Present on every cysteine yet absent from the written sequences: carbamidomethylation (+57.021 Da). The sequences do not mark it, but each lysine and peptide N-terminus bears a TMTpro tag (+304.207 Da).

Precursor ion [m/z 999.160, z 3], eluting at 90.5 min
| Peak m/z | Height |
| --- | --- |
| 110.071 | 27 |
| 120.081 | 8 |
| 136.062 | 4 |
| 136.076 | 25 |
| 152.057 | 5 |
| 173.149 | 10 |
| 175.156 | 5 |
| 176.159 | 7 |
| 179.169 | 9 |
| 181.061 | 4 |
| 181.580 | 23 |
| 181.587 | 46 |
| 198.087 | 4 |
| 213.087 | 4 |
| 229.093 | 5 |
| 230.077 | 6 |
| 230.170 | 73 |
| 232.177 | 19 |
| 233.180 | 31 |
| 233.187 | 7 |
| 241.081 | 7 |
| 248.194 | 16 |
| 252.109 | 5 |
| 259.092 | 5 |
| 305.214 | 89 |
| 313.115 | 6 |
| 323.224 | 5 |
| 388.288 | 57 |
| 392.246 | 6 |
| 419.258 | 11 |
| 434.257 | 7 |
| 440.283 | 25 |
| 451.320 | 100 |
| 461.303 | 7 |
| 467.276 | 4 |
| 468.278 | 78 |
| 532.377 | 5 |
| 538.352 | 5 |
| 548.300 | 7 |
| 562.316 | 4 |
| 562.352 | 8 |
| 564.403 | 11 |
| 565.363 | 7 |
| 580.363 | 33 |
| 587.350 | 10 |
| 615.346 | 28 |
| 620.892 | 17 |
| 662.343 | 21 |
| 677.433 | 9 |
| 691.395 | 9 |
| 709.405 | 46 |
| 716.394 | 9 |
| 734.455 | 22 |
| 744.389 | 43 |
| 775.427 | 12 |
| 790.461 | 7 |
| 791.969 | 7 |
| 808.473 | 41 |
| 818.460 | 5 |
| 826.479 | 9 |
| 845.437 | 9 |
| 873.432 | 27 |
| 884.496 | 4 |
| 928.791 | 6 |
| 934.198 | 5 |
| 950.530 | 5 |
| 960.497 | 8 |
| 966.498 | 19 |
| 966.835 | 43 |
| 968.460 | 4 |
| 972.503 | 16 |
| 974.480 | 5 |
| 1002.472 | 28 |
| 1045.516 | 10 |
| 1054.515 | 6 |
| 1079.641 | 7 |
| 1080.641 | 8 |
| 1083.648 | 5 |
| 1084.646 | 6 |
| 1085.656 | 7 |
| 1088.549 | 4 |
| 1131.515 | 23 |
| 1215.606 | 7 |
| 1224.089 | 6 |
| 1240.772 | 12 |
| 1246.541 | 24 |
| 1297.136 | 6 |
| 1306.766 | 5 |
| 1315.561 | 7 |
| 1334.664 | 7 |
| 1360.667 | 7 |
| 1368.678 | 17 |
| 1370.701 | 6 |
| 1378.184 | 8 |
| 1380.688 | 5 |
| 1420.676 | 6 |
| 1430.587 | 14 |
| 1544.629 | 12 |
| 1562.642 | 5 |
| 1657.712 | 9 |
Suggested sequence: YFEEEEDS[+79.9663]DNIKVEEK (0.99)
PTMs: phosphorylation on S8; Chemical formula: C110[13C]21H203N22[15N]6O48P; Explained intensity: 58%; Bond coverage: 15 of 15; From protein: Uncharacterized protein (PF3D7_0318500, O77372); Measured neutral mass: 2994.458 Da
Peak labels:
- Imm-F, 120.081
- Imm-Y, 136.076
- internal DN, 230.077
- internal EE-18, 241.081
- internal EE, 259.092
- tag ion, 305.214
- a1, 440.283
- y1, 451.320
- b1, 468.278
- internal KV, 532.377
- y2-18, 562.352
- y2, 580.363
- a2, 587.350
- b2, 615.346
- y5(2+), 620.892
- y6(2+), 677.433
- y3-18, 691.395
- y3, 709.405
- a3, 716.394
- y7(2+), 734.455
- b3, 744.389
- y4-18, 790.461
- y8(2+), 791.969
- y4, 808.473
- y9-98(2+), 826.479
- a4, 845.437
- b4, 873.432
- parent-98(3+), 966.498
- parent-98(3+) 13C, 966.835
- a5, 974.480
- b5, 1002.472
- b12-98(2+), 1045.516
- b6, 1131.515
- y15-98(2+), 1215.606
- b15-98(2+), 1224.089
- y5, 1240.772
- b7, 1246.541
- b8-98, 1315.561
- b9-98, 1430.587
- b10-98, 1544.629
- b11-98, 1657.712

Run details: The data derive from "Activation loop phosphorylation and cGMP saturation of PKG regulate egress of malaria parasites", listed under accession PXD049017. The origin of the sample is Plasmodium falciparum 3D7. Conditions of this sample: strain: 3D7; material: schizonts; treatment: compound 2 for 2 h then washout for 15 min; extract: phosphopeptides (SMOAC TiO2 and Fe-NTA), high pH reversed-phase fraction; tmt mix: PKG-GFP control, pkg T695A and pkg T695E lines (rapamycin treated), 3 biological x 2 technical replicates; fraction: 4. The enzyme used for digestion was trypsin. Setup: Orbitrap Eclipse, HCD.